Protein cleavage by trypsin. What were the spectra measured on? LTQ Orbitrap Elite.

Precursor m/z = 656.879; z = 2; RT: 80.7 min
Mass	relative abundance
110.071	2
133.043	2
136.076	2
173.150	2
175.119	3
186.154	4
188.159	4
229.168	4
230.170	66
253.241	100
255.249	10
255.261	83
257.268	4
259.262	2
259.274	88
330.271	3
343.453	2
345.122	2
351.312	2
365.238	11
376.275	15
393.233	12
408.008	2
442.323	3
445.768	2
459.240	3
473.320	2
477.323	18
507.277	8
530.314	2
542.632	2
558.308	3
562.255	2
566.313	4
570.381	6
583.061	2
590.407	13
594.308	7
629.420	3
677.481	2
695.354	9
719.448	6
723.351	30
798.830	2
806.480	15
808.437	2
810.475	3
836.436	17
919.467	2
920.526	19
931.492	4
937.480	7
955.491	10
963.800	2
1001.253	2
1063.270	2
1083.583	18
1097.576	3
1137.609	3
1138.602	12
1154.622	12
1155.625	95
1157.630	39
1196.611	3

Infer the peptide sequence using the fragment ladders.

With a charge of 2+, the precursor at m/z 656.879 amounts to 1311.743 Da as a neutral molecule.

y series, reading in from the C-terminus, initial value water plus a proton (19.018):
y1 376.275: +357.257 = K(+229.16)
y2 477.323: +101.048 = T
y3 590.407: +113.084 = L/I
y4 719.448: +129.041 = E
y5 806.480: +87.032 = S
y6 920.526: +114.046 = N
Gap between the last y ion and the whole peptide (MH+): 392.22 = Y with the terminal +229.16

b series, read from the N-terminus, beginning at a proton (1.007):
b1 393.233: +392.226 = Y with the terminal +229.16
b2 507.277: +114.044 = N
b3 594.308: +87.031 = S
b4 723.351: +129.043 = E
b5 836.436: +113.085 = L/I
b6 937.480: +101.044 = T
What is left from the last b ion to MH+ less water: 357.26 = K(+229.16)

Match: [+229.1629]-YNSELTK[+229.1629], calculated mass 1311.744 Da. The ladders do not distinguish L from I.

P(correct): 99%
Peak labels:
136.076 → immonium Y
230.170 → tag ion
365.238 → a1
376.275 → y1
393.233 → b1
477.323 → y2
507.277 → b2
566.313 → a3
590.407 → y3
594.308 → b3
695.354 → a4
719.448 → y4
723.351 → b4
806.480 → y5
808.437 → a5
836.436 → b5
919.467 → b6-H2O
920.526 → y6
937.480 → b6